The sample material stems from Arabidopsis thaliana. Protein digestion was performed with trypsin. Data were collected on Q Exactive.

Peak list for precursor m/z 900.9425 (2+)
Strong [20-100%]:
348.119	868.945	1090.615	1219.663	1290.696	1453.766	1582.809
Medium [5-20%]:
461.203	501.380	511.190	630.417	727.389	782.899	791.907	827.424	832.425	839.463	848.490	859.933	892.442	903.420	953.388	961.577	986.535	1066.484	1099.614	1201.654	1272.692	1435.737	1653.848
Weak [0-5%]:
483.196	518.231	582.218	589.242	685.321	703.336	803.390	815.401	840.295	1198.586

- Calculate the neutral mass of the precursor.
  The expression (m/z − 1.00728) × 2 evaluates to 1799.870 Da.

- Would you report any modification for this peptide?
  Yes. Mods: oxidation on M1 and dioxidation on W9.

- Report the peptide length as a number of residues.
  Length: 14 residues.

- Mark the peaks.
  b3 = 348.119, int(ELW(diox)) = 461.203, y4 = 501.380, b4 = 511.190, b5 = 582.218, y5 = 630.417, y11(2+) = 727.389, y12-H2O(2+) = 782.899, y12(2+) = 791.907, y13(2+) = 827.424, b7 = 840.295, y6 = 848.490, p-CH4SO(2+) = 868.945, p-NH3(2+) = 892.442, b8 = 953.388, y7 = 961.577, y8 = 1090.615, y9-H2O = 1201.654, y9 = 1219.663, y10-H2O = 1272.692, y10 = 1290.696, y11-H2O = 1435.737, y11 = 1453.766, y12 = 1582.809, y13 = 1653.848

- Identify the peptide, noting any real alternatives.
  #1 M(ox)AEYAEELW(diox)ELLKK, 0.90

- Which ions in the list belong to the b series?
  b3, b4, b5, b7 and b8.

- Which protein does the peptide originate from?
  Ferredoxin--NADP reductase, leaf isozyme 1, chloroplastic (LFNR1, Q9FKW6), residues 297 to 310 (not unique: other genes encoding it, 4).